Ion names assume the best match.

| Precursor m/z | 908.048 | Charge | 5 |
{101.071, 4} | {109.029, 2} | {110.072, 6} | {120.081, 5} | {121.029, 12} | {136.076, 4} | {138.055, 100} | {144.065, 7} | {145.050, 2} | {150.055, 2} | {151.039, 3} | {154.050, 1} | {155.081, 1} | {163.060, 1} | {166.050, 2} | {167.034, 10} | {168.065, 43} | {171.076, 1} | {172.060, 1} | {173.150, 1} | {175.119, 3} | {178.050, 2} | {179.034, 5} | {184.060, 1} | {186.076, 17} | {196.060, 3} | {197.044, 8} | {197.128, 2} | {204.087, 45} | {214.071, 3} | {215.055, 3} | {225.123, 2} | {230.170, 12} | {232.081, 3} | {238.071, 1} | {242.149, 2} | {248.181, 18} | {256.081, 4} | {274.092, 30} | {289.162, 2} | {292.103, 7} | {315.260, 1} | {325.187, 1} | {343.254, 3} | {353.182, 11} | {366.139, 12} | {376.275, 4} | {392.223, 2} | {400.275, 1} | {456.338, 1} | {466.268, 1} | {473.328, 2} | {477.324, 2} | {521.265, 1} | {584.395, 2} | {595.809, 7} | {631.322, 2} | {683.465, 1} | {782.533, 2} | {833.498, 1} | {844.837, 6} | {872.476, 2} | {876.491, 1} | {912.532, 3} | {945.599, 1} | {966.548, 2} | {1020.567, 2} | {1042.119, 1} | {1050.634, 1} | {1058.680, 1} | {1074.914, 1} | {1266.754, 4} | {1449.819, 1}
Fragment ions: no ion series assigned
Peptide call: not identified
Observed mass: 4535.204 Da

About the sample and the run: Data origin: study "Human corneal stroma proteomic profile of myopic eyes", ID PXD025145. organism=Homo sapiens. Conditions of this sample: run type: fraction series; material: corneal stroma tissue (surgical lenticule); clinical group: myopia; tmt channels: low myopia (3 pools) and high myopia (3 pools); fraction: fraction 14. The peptides result from digestion with trypsin. Note that the data were acquired on Q Exactive with HCD fragmentation.